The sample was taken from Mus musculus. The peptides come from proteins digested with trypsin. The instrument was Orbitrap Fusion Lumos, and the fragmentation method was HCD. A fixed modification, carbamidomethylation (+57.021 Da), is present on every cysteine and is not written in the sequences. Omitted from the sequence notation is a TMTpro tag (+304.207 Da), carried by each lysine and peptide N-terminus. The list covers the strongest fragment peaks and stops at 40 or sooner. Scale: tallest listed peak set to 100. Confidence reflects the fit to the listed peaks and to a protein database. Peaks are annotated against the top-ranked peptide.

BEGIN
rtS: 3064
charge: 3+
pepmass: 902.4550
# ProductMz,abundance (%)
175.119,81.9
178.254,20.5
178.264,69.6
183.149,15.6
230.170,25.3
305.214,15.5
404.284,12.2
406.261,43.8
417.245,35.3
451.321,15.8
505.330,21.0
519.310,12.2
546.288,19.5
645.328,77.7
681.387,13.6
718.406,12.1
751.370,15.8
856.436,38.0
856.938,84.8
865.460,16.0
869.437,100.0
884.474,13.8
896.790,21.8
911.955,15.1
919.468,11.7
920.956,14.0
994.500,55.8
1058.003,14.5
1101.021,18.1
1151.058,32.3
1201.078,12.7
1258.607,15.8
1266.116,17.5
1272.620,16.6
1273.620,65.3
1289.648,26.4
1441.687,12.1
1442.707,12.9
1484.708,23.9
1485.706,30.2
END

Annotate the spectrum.
y1 175.119; tag ion 305.214; b1 406.261; y3 417.245; b2 505.330; y4 546.288; y10 2+ 645.328; b5-H2O 718.406; y12 2+ 751.370; y14 2+ 856.436; b6 865.460; y7 869.437; precursor-NH3 3+ 896.790; y15-H2O 2+ 911.955; y15 2+ 920.956; b7 994.500; y19 2+ 1101.021; b20 2+ 1266.116; y10-NH3 1272.620; y10 1289.648; y12-NH3 1484.708; y12-NH3 isotope 1485.706

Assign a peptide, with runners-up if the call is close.
TVSGSEEPLPDTYRPPEELER (secure)

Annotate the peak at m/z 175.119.
The signal at m/z 175.119 is annotated y1: the last residue (R), charge 1+.

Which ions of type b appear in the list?
b1, b2, b6, b7 and b20.

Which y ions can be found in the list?
y1, y3, y4, y7, y10, y12, y14, y15 and y19.

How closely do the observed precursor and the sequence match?
The calculated value is m/z 902.4578, and the resulting error is -3.1 ppm.